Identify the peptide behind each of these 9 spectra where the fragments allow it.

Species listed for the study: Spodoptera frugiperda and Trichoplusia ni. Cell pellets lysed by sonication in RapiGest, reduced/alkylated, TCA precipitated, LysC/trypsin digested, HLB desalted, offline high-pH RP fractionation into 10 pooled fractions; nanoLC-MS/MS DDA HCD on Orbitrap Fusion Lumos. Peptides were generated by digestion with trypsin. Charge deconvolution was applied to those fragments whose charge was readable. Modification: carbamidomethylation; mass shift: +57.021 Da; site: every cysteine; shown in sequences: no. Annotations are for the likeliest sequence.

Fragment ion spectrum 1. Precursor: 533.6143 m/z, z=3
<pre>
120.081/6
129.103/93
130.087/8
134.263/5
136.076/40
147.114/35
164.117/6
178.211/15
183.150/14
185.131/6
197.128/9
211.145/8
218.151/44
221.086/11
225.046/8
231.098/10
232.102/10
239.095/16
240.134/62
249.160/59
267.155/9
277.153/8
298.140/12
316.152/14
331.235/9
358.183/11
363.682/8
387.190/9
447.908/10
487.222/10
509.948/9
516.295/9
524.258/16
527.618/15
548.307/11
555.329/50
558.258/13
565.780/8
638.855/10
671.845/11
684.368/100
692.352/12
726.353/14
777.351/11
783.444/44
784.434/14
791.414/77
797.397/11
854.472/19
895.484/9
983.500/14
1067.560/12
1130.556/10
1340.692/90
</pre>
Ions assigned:
147.114: y1 +K
218.151: y2 +A
331.235: y3 +L
555.329: y5 +SH
684.368: y6 +E
783.444: y7 +V
854.472: y8 +A
983.500: y9 +E
1340.692: y12 +PLM[Oxidation]
1130.556: b10
565.780: b10 2+
726.353: b13 2+ +HLA
129.103: y1-H2O
130.087: y1-NH3
240.134: b2-H2O
363.682: b6-H2O 2+
797.397: b7-H2O
183.150: internal PL-CO
211.145: internal PL
298.140: internal VES-H2O
316.152: internal VES
358.183: internal PLM[Oxidation]
387.190: internal AVES
487.222: internal PLM[Oxidation]E
558.258: internal PLM[Oxidation]EA
Hits:
1) EKPLM[Oxidation]EAVESHLAK with an M+1 precursor, 0.99
Modifications: oxidation on M5; Explained intensity: 61%; Bond coverage: 10 of 13

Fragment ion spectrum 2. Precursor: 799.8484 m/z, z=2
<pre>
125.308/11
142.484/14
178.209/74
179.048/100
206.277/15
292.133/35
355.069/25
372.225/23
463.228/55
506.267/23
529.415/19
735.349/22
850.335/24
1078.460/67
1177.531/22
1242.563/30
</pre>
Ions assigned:
179.048: y1 +C
292.133: y2 +L
850.335: b7
1078.460: b9 +EV
1177.531: b10 +V
1242.563: b11-CH4SO
Hits:
1) RTEM[Oxidation]NSDEVVELC with an M+1 precursor, 0.90
Modifications: oxidation on M4; Explained intensity: 50%; Bond coverage: 5 of 12

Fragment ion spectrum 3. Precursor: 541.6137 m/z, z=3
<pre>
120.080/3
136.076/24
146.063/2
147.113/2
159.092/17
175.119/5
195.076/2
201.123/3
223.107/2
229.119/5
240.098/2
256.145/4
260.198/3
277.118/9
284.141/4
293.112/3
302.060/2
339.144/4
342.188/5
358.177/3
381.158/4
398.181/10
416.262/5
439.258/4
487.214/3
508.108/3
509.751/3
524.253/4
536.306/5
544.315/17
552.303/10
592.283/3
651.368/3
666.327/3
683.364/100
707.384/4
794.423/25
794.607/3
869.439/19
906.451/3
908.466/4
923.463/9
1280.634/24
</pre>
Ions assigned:
175.119: y1 +R
416.262: y3 +QL
544.315: y4 +Q
707.384: y5 +Y
794.423: y6 +S
923.463: y7 +E
592.283: y9 2+ +PY
1280.634: y10 +P
229.119: b2 +ID
439.258: b4 +LP
536.306: b5 +P
201.123: a2
358.177: internal PPY
136.076: Imm-Y
Hits:
1) IDLPPYESYQQLR with an M+1 precursor, 0.99
Modifications: none; Explained intensity: 36%; Bond coverage: 10 of 12

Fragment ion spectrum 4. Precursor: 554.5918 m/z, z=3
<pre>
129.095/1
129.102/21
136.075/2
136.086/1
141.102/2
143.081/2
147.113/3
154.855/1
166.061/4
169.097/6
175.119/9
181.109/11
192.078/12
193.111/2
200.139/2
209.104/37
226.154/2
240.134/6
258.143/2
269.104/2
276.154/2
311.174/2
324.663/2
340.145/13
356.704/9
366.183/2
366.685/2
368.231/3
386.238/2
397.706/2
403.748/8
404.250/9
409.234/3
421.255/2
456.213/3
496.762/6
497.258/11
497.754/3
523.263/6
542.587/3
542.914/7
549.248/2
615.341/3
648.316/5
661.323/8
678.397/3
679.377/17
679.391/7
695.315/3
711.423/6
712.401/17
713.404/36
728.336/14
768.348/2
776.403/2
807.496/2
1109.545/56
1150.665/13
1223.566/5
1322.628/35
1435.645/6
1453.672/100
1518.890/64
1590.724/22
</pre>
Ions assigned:
175.119: y1 +R
409.234: y3 +PH
679.377: y5 +NR
397.706: y6 2+ +N[Deamidated]
497.258: y8 2+ +AQ
1223.566: y10 +DD
1322.628: y11 +V
1453.672: y12 +M
1590.724: y13 +H
209.104: b2 +AH
340.145: b3 +M
1435.645: y12-H2O
181.109: a2
Hits:
1) AHMVDDAQN[Deamidated]NRPHR, 0.95
Modifications: deamidation on N9; Explained intensity: 41%; Bond coverage: 9 of 13

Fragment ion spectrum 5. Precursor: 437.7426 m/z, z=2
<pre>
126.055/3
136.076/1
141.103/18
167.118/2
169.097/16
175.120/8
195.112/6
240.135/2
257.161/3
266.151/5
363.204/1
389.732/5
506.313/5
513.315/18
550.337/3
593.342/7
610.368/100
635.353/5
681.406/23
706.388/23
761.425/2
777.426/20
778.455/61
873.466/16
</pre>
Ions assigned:
175.120: y1 +R
506.313: y4 +FLA
635.353: y5 +E
706.388: y6 +A
777.426: y7 +A
169.097: b2 +PA
240.135: b3 +A
141.103: a2
Hits:
1) PAAEFLAR, 0.99
Modifications: none; Explained intensity: 27%; Bond coverage: 5 of 7

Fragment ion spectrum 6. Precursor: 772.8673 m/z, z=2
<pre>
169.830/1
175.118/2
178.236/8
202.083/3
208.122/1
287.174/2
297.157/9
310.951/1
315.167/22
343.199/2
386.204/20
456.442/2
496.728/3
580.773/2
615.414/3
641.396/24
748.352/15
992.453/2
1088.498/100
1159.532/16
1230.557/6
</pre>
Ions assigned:
175.118: y1 +R
748.352: y5
1088.498: y9
1159.532: y10 +A
1230.557: y11 +A
202.083: b2 +[Carbamyl]-AS
315.167: b3 +L
386.204: b4 +A
297.157: b3-H2O
287.174: a3
343.199: internal SLAA
Hits:
1) [Carbamyl]-ASLAAPGADHYCLR, 0.40

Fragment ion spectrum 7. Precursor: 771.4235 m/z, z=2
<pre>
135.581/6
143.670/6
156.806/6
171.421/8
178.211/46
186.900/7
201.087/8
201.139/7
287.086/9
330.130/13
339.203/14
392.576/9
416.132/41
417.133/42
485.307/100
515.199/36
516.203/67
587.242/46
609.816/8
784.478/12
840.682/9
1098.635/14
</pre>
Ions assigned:
485.307: y4
784.478: y6 +WI
1098.635: y10
201.087: b2 +EA
330.130: b3 +E
339.203: internal PLQ
Hits:
1) EAELGGTVWIPLQK with an M+1 precursor, 0.85
Modifications: none; Explained intensity: 31%; Bond coverage: 5 of 13

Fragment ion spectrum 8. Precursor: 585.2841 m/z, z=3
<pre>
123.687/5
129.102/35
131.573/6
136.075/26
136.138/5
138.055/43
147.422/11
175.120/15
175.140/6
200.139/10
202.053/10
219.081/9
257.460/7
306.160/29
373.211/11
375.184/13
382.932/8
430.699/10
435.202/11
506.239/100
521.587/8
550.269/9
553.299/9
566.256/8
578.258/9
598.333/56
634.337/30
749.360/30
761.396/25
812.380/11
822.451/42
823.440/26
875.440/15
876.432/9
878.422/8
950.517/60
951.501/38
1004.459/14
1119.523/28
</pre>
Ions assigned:
175.120: y1 +R
306.160: y2 +M
435.202: y3 +E
506.239: y4 +A
634.337: y5 +K
749.360: y6 +D
375.184: y6 2+
578.258: y9 2+ +YNE
598.333: b5
761.396: b6 +Y
875.440: b7 +N
1119.523: b9 +ED
430.699: y7-H2O 2+
200.139: a2
136.075: Imm-Y
Hits:
1) NLRVDYNEDKAEMR with an M+1 precursor, 0.99
Modifications: none; Explained intensity: 51%; Bond coverage: 9 of 13

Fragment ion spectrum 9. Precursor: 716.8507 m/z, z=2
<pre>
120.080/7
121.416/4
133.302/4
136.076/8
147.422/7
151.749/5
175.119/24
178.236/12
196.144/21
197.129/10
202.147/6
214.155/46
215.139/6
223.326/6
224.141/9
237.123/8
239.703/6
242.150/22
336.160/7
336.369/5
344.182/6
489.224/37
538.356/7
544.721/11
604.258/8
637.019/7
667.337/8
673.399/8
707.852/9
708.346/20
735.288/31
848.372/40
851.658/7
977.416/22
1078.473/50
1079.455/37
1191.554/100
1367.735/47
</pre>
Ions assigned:
175.119: y1 +R
489.224: y4 +GCP
604.258: y5 +N[Deamidated]
735.288: y6 +M
848.372: y7 +L
977.416: y8 +E
1078.473: y9 +T
1191.554: y10 +L
242.150: b2 +QI
224.141: b2-H2O
214.155: a2
707.852: prec-H2O 2+
708.346: prec-NH3 2+
197.129: internal LT-H2O
215.139: internal LT
344.182: internal LTE
Hits:
1) QILTELMN[Deamidated]GCPR, 0.99
Modifications: deamidation on N8; Explained intensity: 65%; Bond coverage: 8 of 11